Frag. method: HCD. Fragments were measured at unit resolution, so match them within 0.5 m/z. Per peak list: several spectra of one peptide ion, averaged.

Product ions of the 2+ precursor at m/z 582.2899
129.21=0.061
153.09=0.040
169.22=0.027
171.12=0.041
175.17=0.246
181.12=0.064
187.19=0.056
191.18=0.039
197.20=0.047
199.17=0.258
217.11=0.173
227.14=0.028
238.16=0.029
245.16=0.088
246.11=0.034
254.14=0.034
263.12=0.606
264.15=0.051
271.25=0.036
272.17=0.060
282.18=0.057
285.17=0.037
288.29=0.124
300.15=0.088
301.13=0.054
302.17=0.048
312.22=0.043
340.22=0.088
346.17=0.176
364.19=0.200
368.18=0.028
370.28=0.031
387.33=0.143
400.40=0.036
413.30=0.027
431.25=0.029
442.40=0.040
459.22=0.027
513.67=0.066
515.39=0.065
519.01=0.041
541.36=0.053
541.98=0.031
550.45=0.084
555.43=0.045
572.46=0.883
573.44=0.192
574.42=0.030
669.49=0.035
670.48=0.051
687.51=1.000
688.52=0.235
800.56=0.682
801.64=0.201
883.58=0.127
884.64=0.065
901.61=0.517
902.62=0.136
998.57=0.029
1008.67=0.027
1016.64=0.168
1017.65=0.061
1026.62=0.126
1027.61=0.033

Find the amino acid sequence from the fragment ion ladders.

The uncharged mass of the precursor at m/z 582.2899 (2+) is 1162.565 Da.

Take water plus a proton (19.018) as the start and read the y series from the C-terminus:
y1 175.17: +156.15 = R
y2 288.29: +113.12 = L/I
y3 387.33: +99.04 = V
y4 515.39: +128.06 = K/Q
y5 572.46: +57.07 = G
y6 687.51: +115.05 = D
y7 800.56: +113.05 = L/I
y8 901.61: +101.05 = T
y9 1016.64: +115.03 = D
Last y -> MH+ (whole peptide): 146.93 = perhaps F, or M(+15.99)

Here is the b series, read from the N-terminus and starting from a proton (1.007):
b2 263.12: +262.11 = a gap that may be D + F, or D + M(+15.99), or M + M, or V + Y (this step gives no order)
b3 364.19: +101.07 = T

Sequence with mass gaps: {146.93}DTLDG(K/Q)VLR. Each L may be isoleucine.

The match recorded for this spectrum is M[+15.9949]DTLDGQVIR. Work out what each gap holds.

M[+15.9949] weighs 147.035, for the gap of 146.93.
The whole peptide comes to 1162.565 Da, against 1162.565 measured.

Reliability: near certain
Annotated peaks:
m/z 175.17: y1
m/z 288.29: y2
m/z 387.33: y3
m/z 515.39: y4
m/z 572.46: y5
m/z 687.51: y6
m/z 800.56: y7
m/z 901.61: y8
m/z 1016.64: y9
m/z 263.12: b2
m/z 364.19: b3
m/z 271.25: y2-NH3
m/z 370.28: y3-NH3
m/z 555.43: y5-NH3
m/z 669.49: y6-H2O
m/z 670.48: y6-NH3
m/z 883.58: y8-H2O
m/z 998.57: y9-H2O
m/z 245.16: b2-H2O
m/z 346.17: b3-H2O
m/z 459.22: b4-H2O
m/z 688.52: y6 13C
m/z 801.64: y7 13C
m/z 902.62: y8 13C
m/z 1017.65: y9 13C